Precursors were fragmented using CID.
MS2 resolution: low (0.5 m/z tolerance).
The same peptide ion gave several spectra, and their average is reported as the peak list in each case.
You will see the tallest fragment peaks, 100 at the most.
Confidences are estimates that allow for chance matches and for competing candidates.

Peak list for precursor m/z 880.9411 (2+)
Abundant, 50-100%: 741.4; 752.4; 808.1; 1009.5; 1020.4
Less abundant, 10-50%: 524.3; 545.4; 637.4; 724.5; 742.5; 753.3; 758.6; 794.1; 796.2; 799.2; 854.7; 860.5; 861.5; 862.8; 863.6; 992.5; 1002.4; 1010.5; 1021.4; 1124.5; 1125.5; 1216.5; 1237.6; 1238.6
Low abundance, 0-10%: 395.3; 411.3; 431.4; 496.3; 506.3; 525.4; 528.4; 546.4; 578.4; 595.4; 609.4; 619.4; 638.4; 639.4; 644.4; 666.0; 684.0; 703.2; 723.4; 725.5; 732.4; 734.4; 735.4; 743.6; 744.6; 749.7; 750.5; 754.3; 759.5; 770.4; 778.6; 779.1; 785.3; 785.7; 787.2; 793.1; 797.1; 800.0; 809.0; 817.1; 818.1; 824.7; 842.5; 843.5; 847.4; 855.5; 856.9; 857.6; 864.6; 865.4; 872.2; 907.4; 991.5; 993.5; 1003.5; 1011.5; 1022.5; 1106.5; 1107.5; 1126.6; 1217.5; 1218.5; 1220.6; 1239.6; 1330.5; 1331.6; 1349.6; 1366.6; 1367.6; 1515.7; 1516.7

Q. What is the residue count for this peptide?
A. 16 amino acid residues.

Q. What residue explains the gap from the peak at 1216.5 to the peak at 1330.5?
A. With a residue mass of 114.0, asparagine (N) matches the gap of 114.0.

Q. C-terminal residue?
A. It is lysine (K).

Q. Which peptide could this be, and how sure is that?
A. IGSHEIDMHPVNGQVK 99%

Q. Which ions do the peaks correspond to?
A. y7 = 741.4; b9 = 1020.4; b7 or y13^2+ = 752.4; b15^2+ = 808.1; y9 = 1009.5; b9 isotope = 1021.4; y10 = 1124.5; y7 isotope = 742.5; b14^2+ = 758.6; y9 isotope = 1010.5; y11 = 1237.6; y8-18 = 860.5; b6 = 637.4; b5 = 524.3; y10 isotope = 1125.5; y14^2+ = 796.2; y9-17 = 992.5; y11 isotope = 1238.6; b11 = 1216.5; y8-18 isotope = 861.5; y5 = 545.4; b9-18 = 1002.4; y12 = 1366.6; y15^2+ = 824.7; b7-18 = 734.4; b12 = 1330.5; y9-17 isotope = 993.5; b11 isotope = 1217.5; y6 = 644.4; y7-18 = 723.4; y12 isotope = 1367.6; b12 isotope = 1331.6; b6 isotope = 638.4; b9-18 isotope = 1003.5; a5 = 496.3; y10-17 = 1107.5; y9-18 = 991.5; b5-18 = 506.3; b5 isotope = 525.4; b14 = 1515.7; a6 = 609.4; y11-17 = 1220.6; b4 = 395.3; b7-18 isotope = 735.4; y5 isotope = 546.4; b14 isotope = 1516.7; y10-18 = 1106.5; y12-17 = 1349.6

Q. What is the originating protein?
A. Vitellogenin-2 (VTG2, P02845), residues 1638 to 1653.

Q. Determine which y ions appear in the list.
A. y5, y6, y7, y9, y10, y11, y12, y14 and y15.